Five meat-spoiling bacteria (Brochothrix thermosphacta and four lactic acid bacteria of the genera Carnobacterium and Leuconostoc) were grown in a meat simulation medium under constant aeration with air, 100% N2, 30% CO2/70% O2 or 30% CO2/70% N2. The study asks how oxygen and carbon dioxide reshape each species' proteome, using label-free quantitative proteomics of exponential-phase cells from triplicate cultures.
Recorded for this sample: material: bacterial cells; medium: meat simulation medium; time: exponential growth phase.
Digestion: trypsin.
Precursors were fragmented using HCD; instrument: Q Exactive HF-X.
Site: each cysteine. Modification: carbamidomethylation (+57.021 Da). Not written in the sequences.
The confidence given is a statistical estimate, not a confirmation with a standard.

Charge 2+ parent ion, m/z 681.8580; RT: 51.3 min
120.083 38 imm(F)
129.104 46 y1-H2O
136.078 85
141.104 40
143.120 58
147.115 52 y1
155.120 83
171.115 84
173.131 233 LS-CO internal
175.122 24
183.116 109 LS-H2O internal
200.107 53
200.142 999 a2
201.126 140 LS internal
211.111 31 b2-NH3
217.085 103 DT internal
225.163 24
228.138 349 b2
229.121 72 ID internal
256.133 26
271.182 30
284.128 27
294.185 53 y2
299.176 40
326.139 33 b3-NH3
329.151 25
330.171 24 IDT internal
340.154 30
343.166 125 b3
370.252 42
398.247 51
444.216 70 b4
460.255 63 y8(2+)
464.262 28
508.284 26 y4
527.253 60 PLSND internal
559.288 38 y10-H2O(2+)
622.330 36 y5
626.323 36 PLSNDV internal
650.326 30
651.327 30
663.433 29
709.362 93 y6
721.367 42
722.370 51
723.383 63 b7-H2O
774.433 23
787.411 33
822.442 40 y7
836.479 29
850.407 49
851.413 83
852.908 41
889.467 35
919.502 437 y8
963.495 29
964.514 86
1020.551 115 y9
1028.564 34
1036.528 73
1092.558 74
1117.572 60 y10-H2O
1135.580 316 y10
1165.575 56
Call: NIDTPLSNDVFK
Confidence: 99%
Mods: none
Elemental formula: C60H95N15O21
Calculated monoisotopic mass: 1361.6827 Da
Error: +13.8 ppm
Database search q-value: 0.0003
Observed mass: 1361.701 Da
Probable second peptide in the scan: AQEFDAALWGTR [z=2] - y1 175.122, b2 200.107, b3 329.151, y7 774.433, y8 889.467, y10 1165.575